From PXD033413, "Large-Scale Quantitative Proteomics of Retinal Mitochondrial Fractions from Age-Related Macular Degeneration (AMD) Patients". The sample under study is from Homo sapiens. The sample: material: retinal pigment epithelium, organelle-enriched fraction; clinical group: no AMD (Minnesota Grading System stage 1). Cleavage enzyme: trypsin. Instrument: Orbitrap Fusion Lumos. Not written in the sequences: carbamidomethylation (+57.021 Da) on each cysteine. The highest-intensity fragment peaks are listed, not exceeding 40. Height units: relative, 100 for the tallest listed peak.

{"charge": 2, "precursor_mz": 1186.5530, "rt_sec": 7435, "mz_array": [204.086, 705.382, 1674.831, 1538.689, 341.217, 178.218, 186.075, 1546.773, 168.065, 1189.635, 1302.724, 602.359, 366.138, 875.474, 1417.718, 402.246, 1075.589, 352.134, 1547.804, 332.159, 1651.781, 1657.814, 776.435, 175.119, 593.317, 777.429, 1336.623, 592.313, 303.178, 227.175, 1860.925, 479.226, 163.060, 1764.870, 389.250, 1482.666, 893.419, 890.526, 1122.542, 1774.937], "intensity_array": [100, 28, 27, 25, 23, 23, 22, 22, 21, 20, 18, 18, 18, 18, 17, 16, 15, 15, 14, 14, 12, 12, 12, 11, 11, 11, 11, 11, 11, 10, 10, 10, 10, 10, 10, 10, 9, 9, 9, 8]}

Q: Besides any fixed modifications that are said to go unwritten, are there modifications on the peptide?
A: Yes, list oxidation on M1.

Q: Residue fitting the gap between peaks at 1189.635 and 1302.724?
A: The difference is 113.089, which corresponds to leucine or isoleucine (L/I), residue mass 113.084.

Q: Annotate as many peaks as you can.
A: y1 at 175.119; y2 at 303.178; y3 at 402.246; y5 at 602.359; y7 at 875.474; y9 at 1075.589; y10 at 1189.635; y11 at 1302.724; y13 at 1546.773; y14 at 1674.831; y16 at 1860.925; b3 at 352.134; y14-17 at 1657.814

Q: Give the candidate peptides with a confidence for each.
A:
1. M[Oxidation]GFCSVQEDINSLCLTVVQR (confidence 99%)

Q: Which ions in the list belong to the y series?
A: y1, y2, y3, y5, y7, y9, y10, y11, y13, y14 and y16.

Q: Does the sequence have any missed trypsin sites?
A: No.